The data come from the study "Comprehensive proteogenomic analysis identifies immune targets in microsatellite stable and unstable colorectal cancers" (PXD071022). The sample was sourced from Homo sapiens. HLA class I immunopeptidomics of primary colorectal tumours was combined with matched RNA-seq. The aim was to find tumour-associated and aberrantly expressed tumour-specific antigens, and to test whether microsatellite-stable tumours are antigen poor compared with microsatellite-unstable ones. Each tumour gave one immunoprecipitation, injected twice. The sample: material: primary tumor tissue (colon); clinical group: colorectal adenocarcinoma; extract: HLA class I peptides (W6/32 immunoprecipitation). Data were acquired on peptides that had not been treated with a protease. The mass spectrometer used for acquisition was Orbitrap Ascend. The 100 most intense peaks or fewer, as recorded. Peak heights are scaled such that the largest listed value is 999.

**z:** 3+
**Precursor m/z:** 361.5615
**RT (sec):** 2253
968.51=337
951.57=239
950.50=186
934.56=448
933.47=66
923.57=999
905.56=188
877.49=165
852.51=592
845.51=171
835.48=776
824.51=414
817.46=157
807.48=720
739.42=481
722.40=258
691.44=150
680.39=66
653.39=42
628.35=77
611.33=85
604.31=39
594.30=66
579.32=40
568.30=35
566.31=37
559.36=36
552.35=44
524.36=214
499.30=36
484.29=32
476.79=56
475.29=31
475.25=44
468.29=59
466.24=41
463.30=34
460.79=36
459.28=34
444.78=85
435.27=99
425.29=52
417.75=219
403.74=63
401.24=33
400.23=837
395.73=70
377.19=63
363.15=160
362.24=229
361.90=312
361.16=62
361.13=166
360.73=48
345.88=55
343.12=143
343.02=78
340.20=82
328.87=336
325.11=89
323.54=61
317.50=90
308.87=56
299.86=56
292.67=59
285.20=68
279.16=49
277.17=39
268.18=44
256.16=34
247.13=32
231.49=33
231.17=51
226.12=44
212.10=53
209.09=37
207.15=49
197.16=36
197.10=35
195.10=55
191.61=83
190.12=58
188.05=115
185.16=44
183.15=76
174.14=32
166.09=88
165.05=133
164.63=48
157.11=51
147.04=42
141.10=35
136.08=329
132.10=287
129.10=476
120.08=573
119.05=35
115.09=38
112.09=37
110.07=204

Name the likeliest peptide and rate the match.
RKDPNKLVL
Posterior probability: 0.99
Competing matches: -

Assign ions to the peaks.
y1	132.10
y2	231.17
b2	285.20
b3	400.23
b5	611.33
b6	739.42
b7	852.51
b8	951.57
b2-17	268.18
b3-18^2	191.61
b5-17	594.30
b6-17	722.40
b7-17	835.48
b7-18^2	417.75
b8-17	934.56
a7	824.51
a8	923.57
internal-PNK	340.20
internal-PNKLV	552.35
immonium R-17	112.09

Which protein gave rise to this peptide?
Glutamine synthetase (GLUL, P15104), residues 90 to 98.